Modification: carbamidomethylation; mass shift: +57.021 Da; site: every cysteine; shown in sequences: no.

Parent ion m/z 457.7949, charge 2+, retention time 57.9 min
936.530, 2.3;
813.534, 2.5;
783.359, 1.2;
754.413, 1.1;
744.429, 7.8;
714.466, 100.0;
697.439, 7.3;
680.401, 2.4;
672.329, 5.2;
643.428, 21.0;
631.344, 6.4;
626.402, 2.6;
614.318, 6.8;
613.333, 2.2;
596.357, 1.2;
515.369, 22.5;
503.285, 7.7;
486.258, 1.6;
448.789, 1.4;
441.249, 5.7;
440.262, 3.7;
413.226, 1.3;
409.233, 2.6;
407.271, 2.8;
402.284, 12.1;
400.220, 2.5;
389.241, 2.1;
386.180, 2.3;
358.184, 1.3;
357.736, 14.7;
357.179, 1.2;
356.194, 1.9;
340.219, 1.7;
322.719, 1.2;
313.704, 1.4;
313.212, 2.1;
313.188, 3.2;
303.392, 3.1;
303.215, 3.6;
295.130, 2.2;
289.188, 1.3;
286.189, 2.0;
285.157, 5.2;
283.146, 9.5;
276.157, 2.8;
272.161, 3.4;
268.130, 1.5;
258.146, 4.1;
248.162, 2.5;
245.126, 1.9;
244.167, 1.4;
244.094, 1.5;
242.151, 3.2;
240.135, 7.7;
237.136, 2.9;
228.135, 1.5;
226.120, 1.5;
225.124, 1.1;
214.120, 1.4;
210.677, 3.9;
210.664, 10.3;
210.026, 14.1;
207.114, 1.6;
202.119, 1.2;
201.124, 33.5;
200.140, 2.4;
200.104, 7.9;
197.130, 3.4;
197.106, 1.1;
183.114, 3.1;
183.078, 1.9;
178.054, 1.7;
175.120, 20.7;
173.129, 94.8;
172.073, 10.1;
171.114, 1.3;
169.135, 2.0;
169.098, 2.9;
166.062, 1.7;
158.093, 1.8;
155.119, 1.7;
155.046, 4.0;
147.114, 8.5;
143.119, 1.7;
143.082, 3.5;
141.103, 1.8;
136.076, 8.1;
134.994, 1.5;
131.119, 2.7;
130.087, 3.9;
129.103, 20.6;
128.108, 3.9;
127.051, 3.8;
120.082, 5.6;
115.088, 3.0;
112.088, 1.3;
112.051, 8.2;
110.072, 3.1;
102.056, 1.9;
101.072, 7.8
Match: TVAQIVKR
Estimated confidence: high
Calculated monoisotopic mass: 913.5709 Da | Mass error: +4.7 ppm | Explained intensity: 59% | Bonds covered: 7 of 7 | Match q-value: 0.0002 | Neutral mass: 913.575 Da
Ion assignments:
714.466: y6
173.129: a2
201.124: b2
515.369: y4
643.428: y5
175.120: y1
357.736: y6 2+
402.284: y3
200.104: int. AQ
101.072: Imm-Q
697.439: y6-NH3
303.215: y2
272.161: b3
313.188: int. AQI
242.151: int. QI
183.114: b2-H2O
407.271: y7 2+
626.402: y5-NH3
400.220: b4
813.534: y7
286.189: y2-NH3
158.093: y1-NH3
143.119: int. VA-CO
244.167: a3
313.704: y5-NH3 2+
448.789: prec-H2O 2+
171.114: int. VA
112.088: Imm-R-NH3

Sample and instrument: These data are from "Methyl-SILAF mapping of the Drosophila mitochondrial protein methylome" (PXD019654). Organism of origin: Drosophila melanogaster. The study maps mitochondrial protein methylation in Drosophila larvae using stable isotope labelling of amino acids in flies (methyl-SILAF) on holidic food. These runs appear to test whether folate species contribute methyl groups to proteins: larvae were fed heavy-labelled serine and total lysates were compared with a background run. The peptides result from digestion with trypsin. The technique used to fragment the peptides was HCD.